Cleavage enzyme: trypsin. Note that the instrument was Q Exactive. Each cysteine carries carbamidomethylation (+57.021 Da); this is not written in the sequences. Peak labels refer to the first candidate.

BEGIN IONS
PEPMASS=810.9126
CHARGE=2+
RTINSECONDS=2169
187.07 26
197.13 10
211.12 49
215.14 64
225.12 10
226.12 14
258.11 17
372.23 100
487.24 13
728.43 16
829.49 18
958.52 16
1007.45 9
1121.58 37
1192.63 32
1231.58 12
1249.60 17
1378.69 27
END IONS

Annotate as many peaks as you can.
372.23 -> y3 +PQK, 487.24 -> y4 +D, 728.43 -> y6 +LK, 829.49 -> y7 +T, 958.52 -> y8 +E, 1121.58 -> y9 +Y, 1192.63 -> y10 +A, 1378.69 -> y12 +GE, 1249.60 -> b11, 225.12 -> b2-H2O, 1231.58 -> b11-H2O, 215.14 -> a2, 187.07 -> int GE, 226.12 -> int PQ, 258.11 -> int GEA

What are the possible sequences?
EIGEAYETLKDPQK, probability 99%

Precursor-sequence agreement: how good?
The error is +3.9 ppm, given a calculated m/z of 810.9094.

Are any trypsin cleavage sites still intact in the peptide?
The count is 1, after K10.